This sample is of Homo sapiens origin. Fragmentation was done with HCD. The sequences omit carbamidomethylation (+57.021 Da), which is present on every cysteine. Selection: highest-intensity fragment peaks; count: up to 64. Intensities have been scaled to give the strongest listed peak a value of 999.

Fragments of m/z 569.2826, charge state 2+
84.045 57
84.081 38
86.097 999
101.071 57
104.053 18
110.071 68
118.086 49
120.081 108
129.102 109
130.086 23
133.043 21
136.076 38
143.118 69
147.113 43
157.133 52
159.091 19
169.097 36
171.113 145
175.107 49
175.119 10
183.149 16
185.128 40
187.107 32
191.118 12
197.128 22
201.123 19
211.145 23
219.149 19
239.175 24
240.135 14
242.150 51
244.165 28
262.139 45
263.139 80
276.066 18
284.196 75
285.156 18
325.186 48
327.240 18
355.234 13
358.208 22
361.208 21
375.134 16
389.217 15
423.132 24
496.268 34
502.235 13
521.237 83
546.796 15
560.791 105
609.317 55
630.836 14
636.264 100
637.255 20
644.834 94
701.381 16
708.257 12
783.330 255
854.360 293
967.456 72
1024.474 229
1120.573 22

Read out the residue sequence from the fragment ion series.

Taking the precursor at m/z 569.2826 with its charge of 2+, we get a neutral mass of 1136.551 Da.

y ions: C-terminus first, starting mass water plus a proton (19.018):
y1 147.113: +128.095 = K
y2 262.139: +115.026 = D
y3 361.208: +99.069 = V
y4 521.237: +160.029 = C(+57.02)
y5 636.264: +115.027 = D
y6 783.330: +147.066 = F
y8 967.456: +184.126 = a gap that fits A + L/I (order open)
y9 1024.474: +57.018 = G
Difference between MH+ and the last y ion: 113.08 = L/I

Beginning at a proton (1.007), read the b ions from the N-terminus:
b2 171.113: +170.106 = a gap that fits A + V, or G + L/I (order open)
b3 284.196: +113.083 = L/I
b4 355.234: +71.038 = A

matched_peptide = IGLAFDCVDK; calculated_mass = 1136.554 Da. Telling L from I takes more than these masses.

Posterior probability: 0.99
Assignments: 84.081: imm. K-NH3, 86.097: imm. L/I, 120.081: imm. F, 129.102: y1-H2O+, 130.086: y1-NH3+, 133.043: imm. C(cam), 143.118: a2+, 147.113: y1+, 157.133: internal LA-CO, 171.113: b2+, 185.128: internal LA, 242.150: internal GLA, 262.139: y2+, 276.066: internal DC, 284.196: b3+, 327.240: a4+, 355.234: b4+, 361.208: y3+, 375.134: internal DCV, 389.217: internal GLAF, 423.132: internal FDC, 521.237: y4+, 636.264: y5+, 783.330: y6+, 967.456: y8+, 1024.474: y9+